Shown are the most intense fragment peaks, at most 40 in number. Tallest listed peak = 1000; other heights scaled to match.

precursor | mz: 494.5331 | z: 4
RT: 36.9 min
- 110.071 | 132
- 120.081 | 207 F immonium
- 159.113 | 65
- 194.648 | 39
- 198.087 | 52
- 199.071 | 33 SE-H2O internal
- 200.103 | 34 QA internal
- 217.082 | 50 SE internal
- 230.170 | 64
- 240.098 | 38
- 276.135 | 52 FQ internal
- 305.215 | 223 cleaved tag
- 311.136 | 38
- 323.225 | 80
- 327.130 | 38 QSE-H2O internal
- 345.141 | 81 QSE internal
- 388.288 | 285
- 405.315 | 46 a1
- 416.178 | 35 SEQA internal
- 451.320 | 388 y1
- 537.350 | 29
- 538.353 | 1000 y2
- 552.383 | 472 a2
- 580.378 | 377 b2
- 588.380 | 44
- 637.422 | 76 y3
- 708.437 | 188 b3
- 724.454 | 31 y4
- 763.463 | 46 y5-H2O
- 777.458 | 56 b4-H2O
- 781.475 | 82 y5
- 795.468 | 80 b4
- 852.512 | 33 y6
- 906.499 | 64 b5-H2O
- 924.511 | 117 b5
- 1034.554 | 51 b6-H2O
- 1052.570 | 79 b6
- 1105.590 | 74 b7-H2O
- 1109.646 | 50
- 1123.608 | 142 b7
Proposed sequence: K(tmtpro)FQSEQAAGSVSK(tmtpro)
P(correct): 98%
Modifications: a TMTpro tag on K1 and a TMTpro tag on K13; Mass error: +0.1 ppm; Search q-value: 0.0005; Taxon: Rattus norvegicus; Measured neutral mass: 1974.103 Da

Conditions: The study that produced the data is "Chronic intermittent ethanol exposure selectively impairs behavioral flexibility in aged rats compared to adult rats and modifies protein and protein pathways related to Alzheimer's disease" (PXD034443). Taxon: Rattus norvegicus. The sample: material: hippocampus; time: young adult (8 weeks old at start); tmt mix: ethanol gavage and water gavage rats; fraction: 2. Proteins were subjected to digestion with trypsin. The mass spectrometer was Q Exactive HF.